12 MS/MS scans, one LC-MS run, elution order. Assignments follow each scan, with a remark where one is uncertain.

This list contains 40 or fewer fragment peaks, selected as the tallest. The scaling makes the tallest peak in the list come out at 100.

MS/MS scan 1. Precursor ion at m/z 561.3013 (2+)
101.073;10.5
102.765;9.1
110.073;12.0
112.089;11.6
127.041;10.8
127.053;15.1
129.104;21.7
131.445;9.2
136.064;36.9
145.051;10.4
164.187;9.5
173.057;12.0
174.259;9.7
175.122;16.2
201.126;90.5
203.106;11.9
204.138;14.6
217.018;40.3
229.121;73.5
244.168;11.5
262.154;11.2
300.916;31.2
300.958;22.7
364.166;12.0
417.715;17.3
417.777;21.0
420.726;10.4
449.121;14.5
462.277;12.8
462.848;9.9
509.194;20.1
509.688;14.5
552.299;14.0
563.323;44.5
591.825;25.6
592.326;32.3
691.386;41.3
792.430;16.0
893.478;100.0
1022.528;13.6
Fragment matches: 175.122 = y1, 262.154 = y2, 462.277 = y4, 563.323 = y5, 691.386 = y6, 792.430 = y7, 893.478 = y8, 1022.528 = y9, 229.121 = b2, 201.126 = a2, 552.299 = parent-H2O++, 203.106 = TT internal, 101.073 = Q immonium, 112.089 = R-NH3 immonium
Candidate peptides:
1. VETTQTTVSR [99%]
Modified residues: none | Formula: C45H80N14O19 | Calculated mass: 1120.5724 Da | Neutral mass: 1120.588 Da | Order not fixed by the main ion series: T7-V8

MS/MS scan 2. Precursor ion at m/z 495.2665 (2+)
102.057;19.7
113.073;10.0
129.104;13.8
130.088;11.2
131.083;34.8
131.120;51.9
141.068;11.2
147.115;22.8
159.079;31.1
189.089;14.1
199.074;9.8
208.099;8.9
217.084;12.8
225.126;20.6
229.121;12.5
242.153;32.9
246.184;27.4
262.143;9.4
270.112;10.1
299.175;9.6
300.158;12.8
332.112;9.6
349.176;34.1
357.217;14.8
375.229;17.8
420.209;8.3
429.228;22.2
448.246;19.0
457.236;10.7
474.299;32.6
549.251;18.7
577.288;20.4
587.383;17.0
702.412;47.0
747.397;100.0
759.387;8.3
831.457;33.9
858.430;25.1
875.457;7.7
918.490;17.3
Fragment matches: 147.115 = y1, 246.184 = y2, 375.229 = y3, 474.299 = y4, 587.383 = y5, 702.412 = y6, 831.457 = y7, 918.490 = y8, 159.079 = b2, 129.104 = y1-H2O, 130.088 = y1-NH3, 357.217 = y3-H2O, 141.068 = b2-H2O, 270.112 = b3-H2O, 131.083 = a2, 332.112 = SED internal, 457.236 = EDIV internal, 102.057 = E immonium
Candidate peptides:
1. ASEDIVEVK [99%]
Modified residues: none | Formula: C42H72N10O17 | Calculated mass: 988.5077 Da | Neutral mass: 988.518 Da | Order not fixed by the main ion series: none
Probable co-eluting peptide: LQGIEVSDK (2+, m/z 494.78): 242.153 = b2, 262.143 = y2, 299.175 = b3, 349.176 = y3, 448.246 = y4, 577.288 = y5, 747.397 = y7, 875.457 = y8

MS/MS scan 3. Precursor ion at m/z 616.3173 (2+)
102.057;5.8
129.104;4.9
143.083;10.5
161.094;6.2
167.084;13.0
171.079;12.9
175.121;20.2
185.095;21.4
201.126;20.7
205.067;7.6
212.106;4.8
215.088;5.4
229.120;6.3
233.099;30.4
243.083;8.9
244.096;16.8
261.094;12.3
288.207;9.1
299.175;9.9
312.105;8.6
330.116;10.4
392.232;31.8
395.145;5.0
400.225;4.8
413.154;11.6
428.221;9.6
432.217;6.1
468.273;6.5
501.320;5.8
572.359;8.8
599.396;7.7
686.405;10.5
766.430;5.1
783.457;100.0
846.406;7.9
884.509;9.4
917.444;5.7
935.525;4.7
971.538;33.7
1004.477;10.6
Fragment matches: 175.121 = y1, 288.207 = y2, 501.320 = y4, 572.359 = y5, 686.405 = y6, 783.457 = y7, 392.232 = y7++, 884.509 = y8, 971.538 = y9, 261.094 = b2, 766.430 = y7-NH3, 243.083 = b2-H2O, 330.116 = b3-H2O, 102.057 = a1, 233.099 = a2, 212.106 = PN internal
Candidate peptides:
1. EMSTPNANVIR [99%]
Modified residues: none | Formula: C50H86N16O18S | Calculated mass: 1230.6027 Da | Neutral mass: 1230.620 Da | Order not fixed by the main ion series: E1-M2, N8-V9

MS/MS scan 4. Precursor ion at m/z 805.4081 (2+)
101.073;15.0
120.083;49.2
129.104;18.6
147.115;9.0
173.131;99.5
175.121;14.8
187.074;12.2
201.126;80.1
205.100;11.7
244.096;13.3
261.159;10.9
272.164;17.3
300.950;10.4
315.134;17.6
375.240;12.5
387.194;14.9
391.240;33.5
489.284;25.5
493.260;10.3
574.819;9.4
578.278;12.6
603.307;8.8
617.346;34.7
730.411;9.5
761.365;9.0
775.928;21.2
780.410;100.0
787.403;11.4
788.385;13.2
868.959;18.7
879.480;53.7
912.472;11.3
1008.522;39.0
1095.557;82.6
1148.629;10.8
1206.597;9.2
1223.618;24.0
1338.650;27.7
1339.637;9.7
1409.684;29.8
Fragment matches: 175.121 = y1, 375.240 = y3, 489.284 = y4, 617.346 = y5, 780.410 = y6, 879.480 = y7, 1008.522 = y8, 1095.557 = y9, 1223.618 = y10, 1338.650 = y11, 1409.684 = y12, 201.126 = b2, 272.164 = b3, 387.194 = b4, 1206.597 = y10-NH3, 603.307 = y10-H2O++, 173.131 = a2, 187.074 = AD internal, 244.096 = DQ internal, 315.134 = ADQ internal, 101.073 = Q immonium
Candidate peptides:
1. SIADQSEVYQNSLR [99%]
Modified residues: none | Formula: C67H108N20O26 | Calculated mass: 1608.7744 Da | Neutral mass: 1608.802 Da | Order not fixed by the main ion series: S1-I2, S12-L13

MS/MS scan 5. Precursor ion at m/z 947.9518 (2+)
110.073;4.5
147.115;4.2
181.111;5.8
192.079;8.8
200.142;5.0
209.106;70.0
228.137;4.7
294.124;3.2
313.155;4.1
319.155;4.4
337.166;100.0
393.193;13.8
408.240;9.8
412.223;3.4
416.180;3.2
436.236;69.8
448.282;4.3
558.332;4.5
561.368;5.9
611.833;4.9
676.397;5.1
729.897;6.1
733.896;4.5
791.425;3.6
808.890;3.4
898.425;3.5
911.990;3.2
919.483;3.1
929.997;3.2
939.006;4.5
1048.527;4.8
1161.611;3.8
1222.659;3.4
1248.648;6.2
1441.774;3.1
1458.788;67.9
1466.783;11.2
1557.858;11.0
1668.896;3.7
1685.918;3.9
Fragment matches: 147.115 = y1, 558.332 = y5, 808.890 = y15++, 416.180 = b3, 110.073 = H immonium
Candidate peptides:
1. MFHEDIGADSSFPNLSK [90%]
Modified residues: none | Formula: C83H123N21O28S | Calculated mass: 1893.8567 Da | Organism: Leuconostoc gasicomitatum | Neutral mass: 1893.889 Da | Order not fixed by the main ion series: M1-F2, E4-F12, P13-S16

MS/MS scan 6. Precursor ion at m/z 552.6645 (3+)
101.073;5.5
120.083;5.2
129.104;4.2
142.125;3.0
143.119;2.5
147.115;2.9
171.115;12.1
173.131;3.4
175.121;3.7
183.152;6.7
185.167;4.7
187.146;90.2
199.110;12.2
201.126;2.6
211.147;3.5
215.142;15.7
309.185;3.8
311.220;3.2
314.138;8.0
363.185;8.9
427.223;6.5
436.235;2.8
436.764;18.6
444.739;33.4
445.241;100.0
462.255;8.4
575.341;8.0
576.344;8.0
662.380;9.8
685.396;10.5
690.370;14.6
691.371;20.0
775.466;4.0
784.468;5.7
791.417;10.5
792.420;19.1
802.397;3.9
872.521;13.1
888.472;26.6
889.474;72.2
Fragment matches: 147.115 = y1, 662.380 = y6, 775.466 = y7, 872.521 = y8, 436.764 = y8++, 685.396 = b7, 784.468 = b8, 129.104 = y1-H2O, 215.142 = y4-NH3++
Candidate peptides:
1. KIAESVGVPLSEISVK [90%]
Modified residues: none | Formula: C74H130N18O24 | Calculated mass: 1654.9505 Da | Neutral mass: 1654.972 Da | Order not fixed by the main ion series: K1-G7, S11-V15
Probable co-eluting peptide: TIPTDLVGMR (2+, m/z 551.81): 175.121 = y1, 363.185 = y3, 462.255 = y4, 575.341 = y5, 690.370 = y6, 791.417 = y7, 888.472 = y8

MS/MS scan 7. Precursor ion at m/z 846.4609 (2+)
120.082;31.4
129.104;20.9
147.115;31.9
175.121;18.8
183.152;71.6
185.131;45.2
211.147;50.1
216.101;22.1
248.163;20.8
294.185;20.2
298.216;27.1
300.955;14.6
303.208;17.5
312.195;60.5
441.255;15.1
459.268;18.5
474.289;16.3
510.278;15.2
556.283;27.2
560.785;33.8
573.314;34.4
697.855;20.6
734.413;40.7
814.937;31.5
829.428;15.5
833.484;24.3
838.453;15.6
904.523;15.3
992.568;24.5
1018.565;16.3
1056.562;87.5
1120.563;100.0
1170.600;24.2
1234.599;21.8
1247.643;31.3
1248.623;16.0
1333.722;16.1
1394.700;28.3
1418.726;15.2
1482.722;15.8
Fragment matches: 147.115 = y1, 248.163 = y2, 734.413 = y7, 833.484 = y8, 904.523 = y9, 510.278 = y10++, 1247.643 = y12, 1394.700 = y13, 697.855 = y13++, 185.131 = b2, 298.216 = b3, 129.104 = y1-H2O, 120.082 = F immonium
Candidate peptides:
1. IAIFNNDAVSSQAITK [99%]
Modified residues: none | Formula: C74H122N20O25 | Calculated mass: 1690.8890 Da | Organism: Leuconostoc gelidum | Neutral mass: 1690.907 Da | Order not fixed by the main ion series: I1-A2, S10-I14

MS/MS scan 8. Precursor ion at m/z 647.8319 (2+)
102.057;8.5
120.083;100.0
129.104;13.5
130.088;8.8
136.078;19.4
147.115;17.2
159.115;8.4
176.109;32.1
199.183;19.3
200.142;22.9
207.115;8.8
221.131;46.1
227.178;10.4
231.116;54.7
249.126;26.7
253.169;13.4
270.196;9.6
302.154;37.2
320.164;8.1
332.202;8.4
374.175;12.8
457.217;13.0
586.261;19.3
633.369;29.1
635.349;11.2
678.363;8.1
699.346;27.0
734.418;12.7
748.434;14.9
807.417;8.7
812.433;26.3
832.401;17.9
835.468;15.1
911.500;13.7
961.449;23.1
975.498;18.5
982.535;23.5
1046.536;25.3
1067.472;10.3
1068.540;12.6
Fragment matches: 147.115 = y1, 457.217 = y3, 586.261 = y4, 699.346 = y5, 812.433 = y6, 975.498 = y7, 1046.536 = y8, 249.126 = b2, 320.164 = b3, 129.104 = y1-H2O, 130.088 = y1-NH3, 635.349 = y5-CH4SO, 748.434 = y6-CH4SO, 911.500 = y7-CH4SO, 982.535 = y8-CH4SO, 231.116 = b2-H2O, 302.154 = b3-H2O, 221.131 = a2, 199.183 = LI-CO internal, 227.178 = LI internal, 102.057 = E immonium, 120.083 = F immonium, 136.078 = Y immonium
Candidate peptides:
1. FTAYLIEM[Oxidation]YK [99%]
Modified residues: oxidation on M8 | Formula: C62H91N11O17S | Calculated mass: 1293.6315 Da | Neutral mass: 1293.649 Da | Order not fixed by the main ion series: F1-T2, M8-Y9

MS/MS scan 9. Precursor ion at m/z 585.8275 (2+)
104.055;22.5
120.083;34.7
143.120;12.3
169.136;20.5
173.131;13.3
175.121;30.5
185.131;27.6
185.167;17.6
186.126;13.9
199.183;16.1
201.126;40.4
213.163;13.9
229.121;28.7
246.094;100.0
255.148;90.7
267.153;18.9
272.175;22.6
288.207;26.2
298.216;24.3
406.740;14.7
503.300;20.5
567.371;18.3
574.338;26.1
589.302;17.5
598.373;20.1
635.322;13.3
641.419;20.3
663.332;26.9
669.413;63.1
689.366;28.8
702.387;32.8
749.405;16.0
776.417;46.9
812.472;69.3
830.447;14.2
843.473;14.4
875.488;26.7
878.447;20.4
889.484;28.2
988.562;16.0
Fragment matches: 812.472 = y8, 406.740 = y8++, 246.094 = b2, 104.055 = M immonium
Candidate peptides:
1. MNIPGLLNGNK [60%]
Neutral mass: 1169.640 Da

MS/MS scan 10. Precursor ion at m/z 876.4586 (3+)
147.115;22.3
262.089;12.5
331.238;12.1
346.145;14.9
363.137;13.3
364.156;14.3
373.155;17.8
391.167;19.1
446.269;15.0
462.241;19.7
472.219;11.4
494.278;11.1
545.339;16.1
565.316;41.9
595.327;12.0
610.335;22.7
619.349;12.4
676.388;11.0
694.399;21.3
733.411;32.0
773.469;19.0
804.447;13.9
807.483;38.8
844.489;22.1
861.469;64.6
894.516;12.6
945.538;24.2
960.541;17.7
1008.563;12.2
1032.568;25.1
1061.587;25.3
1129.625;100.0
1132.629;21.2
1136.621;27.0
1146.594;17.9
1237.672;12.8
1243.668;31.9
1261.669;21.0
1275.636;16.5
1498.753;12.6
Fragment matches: 147.115 = y1, 331.238 = y3, 446.269 = y4, 545.339 = y5, 844.489 = y8, 945.538 = y9, 1032.568 = y10, 1129.625 = y11, 565.316 = y11++, 1243.668 = y12, 494.278 = b5, 595.327 = b6, 694.399 = b7, 807.483 = b8, 894.516 = b9, 1008.563 = b11, 1136.621 = b12, 1237.672 = b13, 1498.753 = b15, 1261.669 = y25-H2O++, 676.388 = b7-H2O, 610.335 = b13-H2O++, 262.089 = M[Oxidation]N internal, 363.137 = TM[Oxidation]N internal
Candidate peptides:
1. SLGVHTVISGGQTM[Oxidation]NPSTADIVDAIK [99%]
Modified residues: oxidation on M14 | Formula: C111H187N31O40S | Calculated mass: 2626.3272 Da | Neutral mass: 2626.354 Da | Order not fixed by the main ion series: S1-H5, A19-I21, A24-I25
Probable co-eluting peptide: FSEIESQQVEIWEK (2+, m/z 876.44): 364.156 = b3, 462.241 = y3, 1146.594 = y9, 1275.636 = y10

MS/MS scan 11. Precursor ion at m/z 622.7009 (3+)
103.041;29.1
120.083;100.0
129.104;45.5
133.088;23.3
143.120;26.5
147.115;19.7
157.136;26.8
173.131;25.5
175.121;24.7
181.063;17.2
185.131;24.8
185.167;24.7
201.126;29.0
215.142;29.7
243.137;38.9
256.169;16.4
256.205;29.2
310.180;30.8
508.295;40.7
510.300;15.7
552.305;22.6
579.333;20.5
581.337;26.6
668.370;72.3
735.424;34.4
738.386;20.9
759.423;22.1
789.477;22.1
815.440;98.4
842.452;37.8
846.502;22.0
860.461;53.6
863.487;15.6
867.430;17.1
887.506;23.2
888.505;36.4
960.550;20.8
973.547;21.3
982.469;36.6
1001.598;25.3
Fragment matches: 175.121 = y1, 508.295 = y4, 735.424 = y6, 863.487 = y7, 579.333 = b5, 789.477 = b7, 185.167 = a2, 120.083 = F immonium
Candidate peptides:
1. VLQHTPLLTQNLSFVR [90%]
Modified residues: none | Formula: C85H140N24O23 | Calculated mass: 1865.0523 Da | Neutral mass: 1865.081 Da | Order not fixed by the main ion series: V1-T5, P6-L7, L8-T9, N11-L12, S13-V15

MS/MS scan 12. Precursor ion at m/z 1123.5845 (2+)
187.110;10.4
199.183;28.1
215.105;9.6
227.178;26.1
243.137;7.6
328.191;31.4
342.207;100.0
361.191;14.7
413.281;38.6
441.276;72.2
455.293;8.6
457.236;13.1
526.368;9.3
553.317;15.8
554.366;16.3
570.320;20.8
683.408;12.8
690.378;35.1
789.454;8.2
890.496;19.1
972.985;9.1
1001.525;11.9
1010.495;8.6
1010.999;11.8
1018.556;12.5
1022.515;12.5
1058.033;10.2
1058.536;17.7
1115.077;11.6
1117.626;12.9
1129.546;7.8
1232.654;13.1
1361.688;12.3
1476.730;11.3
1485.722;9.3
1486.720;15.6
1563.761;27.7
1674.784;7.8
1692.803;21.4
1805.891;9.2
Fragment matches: 553.317 = y5, 690.378 = y6, 789.454 = y7, 890.496 = y8, 1018.556 = y9, 1117.626 = y10, 1232.654 = y11, 1361.688 = y12, 1476.730 = y13, 1563.761 = y14, 1692.803 = y15, 1805.891 = y16, 1010.495 = y18++, 227.178 = b2, 342.207 = b3, 441.276 = b4, 554.366 = b5, 683.408 = b6, 1129.546 = b10, 972.985 = b17++, 1022.515 = b18++, 1058.033 = b19++, 1001.525 = y9-NH3, 1674.784 = y15-H2O, 1058.536 = y19-NH3++, 199.183 = a2, 413.281 = a4, 526.368 = a5, 1115.077 = parent-NH3++, 187.110 = DV-CO internal, 215.105 = DV internal, 243.137 = LE internal, 328.191 = IDV internal, 457.236 = DVLE internal, 1010.999 = y18++ isotope
Candidate peptides:
1. LIDVLESDEDVQTVHHNVAL [99%]
Modified residues: none | Formula: C97H156N26O35 | Calculated mass: 2245.1226 Da | Neutral mass: 2245.154 Da | Order not fixed by the main ion series: H16-N17

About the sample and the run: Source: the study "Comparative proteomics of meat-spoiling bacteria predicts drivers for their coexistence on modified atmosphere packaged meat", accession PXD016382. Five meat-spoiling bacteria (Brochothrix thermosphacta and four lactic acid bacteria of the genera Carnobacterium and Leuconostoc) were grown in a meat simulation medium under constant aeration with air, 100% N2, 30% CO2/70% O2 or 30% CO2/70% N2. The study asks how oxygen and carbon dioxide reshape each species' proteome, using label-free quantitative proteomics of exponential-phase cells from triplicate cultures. Sample conditions: material: bacterial cells; medium: meat simulation medium; time: exponential growth phase. Proteins were cut into peptides with trypsin. MS instrument: Q Exactive HF-X | fragmentation: HCD.